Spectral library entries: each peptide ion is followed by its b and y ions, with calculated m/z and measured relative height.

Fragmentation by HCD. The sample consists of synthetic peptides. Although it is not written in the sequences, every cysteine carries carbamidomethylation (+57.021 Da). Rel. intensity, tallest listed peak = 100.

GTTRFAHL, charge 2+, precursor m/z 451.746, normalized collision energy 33
m/z 132.102 abundance 5 ann y_1
m/z 159.076 abundance 7 ann b_2
m/z 269.161 abundance 25 ann y_2
m/z 322.187 abundance 2 ann y_5++
m/z 340.198 abundance 4 ann y_3
m/z 386.198 abundance 29 ann b_7++
m/z 416.225 abundance 16 ann b_4
m/z 423.235 abundance 4 ann y_7++
m/z 487.266 abundance 4 ann y_4
m/z 563.294 abundance 18 ann b_5
m/z 634.331 abundance 100 ann b_6
m/z 643.367 abundance 4 ann y_5
m/z 744.415 abundance 13 ann y_6
m/z 771.390 abundance 21 ann b_7

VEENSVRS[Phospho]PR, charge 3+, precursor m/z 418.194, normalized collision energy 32
m/z 175.119 abundance 23 ann y_1
m/z 229.118 abundance 13 ann b_2
m/z 272.172 abundance 100 ann y_2
m/z 448.211 abundance 6 ann y_7++
m/z 512.732 abundance 6 ann y_8++
m/z 577.253 abundance 9 ann y_9++

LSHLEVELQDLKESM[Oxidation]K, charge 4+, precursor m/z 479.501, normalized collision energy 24
m/z 147.113 abundance 3 ann y_1
m/z 201.123 abundance 3 ann b_2
m/z 290.658 abundance 11 ann b_5++
m/z 319.663 abundance 3 ann y_5++
m/z 338.182 abundance 7 ann b_3
m/z 340.192 abundance 6 ann b_6++
m/z 369.862 abundance 6 ann y_9+++
m/z 376.205 abundance 27 ann y_6++
m/z 381.180 abundance 1 ann y_3
m/z 404.714 abundance 10 ann b_7++
m/z 433.718 abundance 7 ann y_7++
m/z 445.899 abundance 7 ann y_11+++
m/z 451.266 abundance 4 ann b_4
m/z 497.747 abundance 24 ann y_8++
m/z 510.223 abundance 4 ann y_4
m/z 554.289 abundance 72 ann y_9++
m/z 572.294 abundance 6 ann y_14+++
m/z 580.309 abundance 42 ann b_5
m/z 582.798 abundance 4 ann b_10++
m/z 601.305 abundance 100 ann y_15+++
m/z 618.811 abundance 68 ann y_10++
m/z 638.318 abundance 3 ann y_5
m/z 668.345 abundance 23 ann y_11++
m/z 679.377 abundance 17 ann b_6
m/z 732.866 abundance 4 ann y_12++
m/z 789.408 abundance 6 ann y_13++
m/z 808.420 abundance 11 ann b_7
m/z 866.429 abundance 4 ann y_7
m/z 921.504 abundance 1 ann b_8

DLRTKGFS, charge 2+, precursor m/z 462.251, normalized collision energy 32
m/z 106.050 abundance 18 ann y_1
m/z 229.118 abundance 8 ann b_2
m/z 253.118 abundance 27 ann y_2
m/z 307.685 abundance 2 ann b_5++
m/z 336.195 abundance 18 ann b_6++
m/z 348.195 abundance 2 ann y_6++
m/z 385.219 abundance 18 ann b_3
m/z 404.737 abundance 100 ann y_7++
m/z 409.730 abundance 58 ann b_7++
m/z 438.235 abundance 2 ann y_4
m/z 486.267 abundance 8 ann b_4
m/z 539.282 abundance 5 ann y_5
m/z 614.362 abundance 65 ann b_5
m/z 671.383 abundance 60 ann b_6
m/z 695.383 abundance 15 ann y_6
m/z 818.452 abundance 10 ann b_7

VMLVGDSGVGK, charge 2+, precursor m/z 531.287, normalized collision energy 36
m/z 147.113 abundance 4 ann y_1
m/z 204.134 abundance 29 ann y_2
m/z 231.116 abundance 100 ann b_2
m/z 303.203 abundance 11 ann y_3
m/z 344.200 abundance 21 ann b_3
m/z 360.224 abundance 16 ann y_4
m/z 447.256 abundance 41 ann y_5
m/z 562.283 abundance 8 ann y_6
m/z 619.305 abundance 80 ann y_7
m/z 718.373 abundance 58 ann y_8
m/z 831.457 abundance 49 ann y_9
m/z 962.498 abundance 8 ann y_10

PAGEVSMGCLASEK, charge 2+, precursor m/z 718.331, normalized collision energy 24
m/z 147.113 abundance 9 ann y_1
m/z 169.097 abundance 29 ann b_2
m/z 226.119 abundance 12 ann b_3
m/z 276.155 abundance 5 ann y_2
m/z 355.161 abundance 57 ann b_4
m/z 363.187 abundance 19 ann y_3
m/z 434.225 abundance 10 ann y_4
m/z 454.230 abundance 51 ann b_5
m/z 541.262 abundance 14 ann b_6
m/z 547.309 abundance 5 ann y_5
m/z 634.286 abundance 3 ann y_12++
m/z 669.805 abundance 4 ann y_13++
m/z 672.302 abundance 10 ann b_7
m/z 707.339 abundance 7 ann y_6
m/z 729.324 abundance 3 ann b_8
m/z 764.361 abundance 40 ann y_7
m/z 889.354 abundance 3 ann b_9
m/z 895.401 abundance 26 ann y_8
m/z 982.433 abundance 100 ann y_9
m/z 1002.438 abundance 5 ann b_10
m/z 1073.475 abundance 9 ann b_11
m/z 1081.502 abundance 42 ann y_10
m/z 1160.507 abundance 2 ann b_12
m/z 1210.544 abundance 6 ann y_11
m/z 1267.566 abundance 42 ann y_12
m/z 1289.550 abundance 4 ann b_13
m/z 1338.603 abundance 14 ann y_13

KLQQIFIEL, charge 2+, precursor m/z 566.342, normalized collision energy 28
m/z 132.102 abundance 39 ann y_1
m/z 242.186 abundance 3 ann b_2
m/z 261.145 abundance 22 ann y_2
m/z 306.197 abundance 5 ann b_5++
m/z 370.245 abundance 6 ann b_3
m/z 374.229 abundance 8 ann y_3
m/z 379.732 abundance 14 ann b_6++
m/z 436.274 abundance 5 ann b_7++
m/z 498.303 abundance 8 ann b_4
m/z 500.795 abundance 3 ann b_8++
m/z 521.297 abundance 5 ann y_4
m/z 611.388 abundance 49 ann b_5
m/z 758.456 abundance 81 ann b_6
m/z 871.540 abundance 100 ann b_7
m/z 1000.583 abundance 59 ann b_8

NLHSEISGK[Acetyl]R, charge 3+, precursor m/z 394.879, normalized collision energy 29
m/z 175.119 abundance 16 ann y_1
m/z 201.627 abundance 2 ann y_3++
m/z 228.134 abundance 6 ann b_2
m/z 245.143 abundance 12 ann y_4++
m/z 345.224 abundance 9 ann y_2
m/z 365.193 abundance 12 ann b_3
m/z 402.246 abundance 53 ann y_3
m/z 452.225 abundance 7 ann b_4
m/z 478.251 abundance 1 ann y_8++
m/z 489.278 abundance 100 ann y_4
m/z 534.793 abundance 2 ann y_9++
m/z 581.268 abundance 24 ann b_5
m/z 602.362 abundance 5 ann y_5
m/z 694.352 abundance 4 ann b_6
m/z 818.437 abundance 3 ann y_7

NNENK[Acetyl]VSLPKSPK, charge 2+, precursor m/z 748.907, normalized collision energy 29
m/z 229.093 abundance 15 ann b_2
m/z 244.166 abundance 27 ann y_2
m/z 331.198 abundance 30 ann y_3
m/z 358.136 abundance 13 ann b_3
m/z 556.345 abundance 100 ann y_5
m/z 634.864 abundance 14 ann y_11++
m/z 642.284 abundance 15 ann b_5
m/z 691.886 abundance 12 ann y_12++
m/z 756.461 abundance 69 ann y_7
m/z 855.530 abundance 67 ann y_8
m/z 1025.635 abundance 28 ann y_9
m/z 1139.678 abundance 40 ann y_10
m/z 1253.648 abundance 13 ann b_11
m/z 1268.721 abundance 9 ann y_11

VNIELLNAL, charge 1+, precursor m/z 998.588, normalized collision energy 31
m/z 214.119 abundance 85 ann b_2
m/z 317.182 abundance 9 ann y_3
m/z 327.203 abundance 61 ann b_3
m/z 456.245 abundance 100 ann b_4
m/z 569.329 abundance 65 ann b_5
m/z 682.413 abundance 20 ann b_6
m/z 796.456 abundance 8 ann b_7
m/z 867.493 abundance 31 ann b_8

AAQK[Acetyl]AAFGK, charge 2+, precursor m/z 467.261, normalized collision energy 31
m/z 143.081 abundance 48 ann b_2
m/z 147.113 abundance 13 ann y_1
m/z 204.134 abundance 65 ann y_2
m/z 271.140 abundance 13 ann b_3
m/z 332.195 abundance 5 ann y_6++
m/z 351.203 abundance 62 ann y_3
m/z 396.224 abundance 27 ann y_7++
m/z 422.240 abundance 51 ann y_4
m/z 431.743 abundance 20 ann y_8++
m/z 441.246 abundance 17 ann b_4
m/z 493.277 abundance 96 ann y_5
m/z 512.283 abundance 7 ann b_5
m/z 583.320 abundance 4 ann b_6
m/z 663.382 abundance 100 ann y_6
m/z 791.441 abundance 45 ann y_7
m/z 862.478 abundance 9 ann y_8

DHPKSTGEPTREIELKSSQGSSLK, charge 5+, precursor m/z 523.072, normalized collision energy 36
m/z 147.113 abundance 43 ann y_1
m/z 253.093 abundance 100 ann b_2
m/z 260.197 abundance 7 ann y_2
m/z 283.140 abundance 3 ann b_5++
m/z 310.174 abundance 2 ann y_6++
m/z 333.664 abundance 1 ann b_6++
m/z 347.229 abundance 5 ann y_3
m/z 350.146 abundance 2 ann b_3
m/z 397.206 abundance 1 ann y_8++
m/z 426.696 abundance 4 ann b_8++
m/z 434.261 abundance 4 ann y_4
m/z 445.881 abundance 1 ann b_12+++
m/z 461.254 abundance 6 ann y_9++
m/z 478.241 abundance 3 ann b_4
m/z 491.282 abundance 19 ann y_5
m/z 517.796 abundance 8 ann y_10++
m/z 521.290 abundance 2 ann y_14+++
m/z 526.590 abundance 2 ann b_14+++
m/z 554.972 abundance 2 ann y_15+++
m/z 565.273 abundance 1 ann b_5
m/z 582.317 abundance 4 ann y_11++
m/z 587.323 abundance 36 ann y_16+++
m/z 619.341 abundance 6 ann y_6
m/z 630.337 abundance 6 ann y_17+++
m/z 638.859 abundance 2 ann y_12++
m/z 649.344 abundance 12 ann y_18+++
m/z 683.027 abundance 5 ann y_19+++
m/z 703.380 abundance 3 ann y_13++
m/z 706.373 abundance 13 ann y_7
m/z 712.038 abundance 13 ann y_20+++
m/z 724.860 abundance 2 ann b_13++
m/z 754.736 abundance 4 ann y_21+++
m/z 789.381 abundance 7 ann b_14++
m/z 793.405 abundance 19 ann y_8
m/z 845.923 abundance 3 ann b_15++
m/z 880.481 abundance 5 ann y_16++
m/z 921.500 abundance 3 ann y_9
m/z 973.513 abundance 2 ann y_18++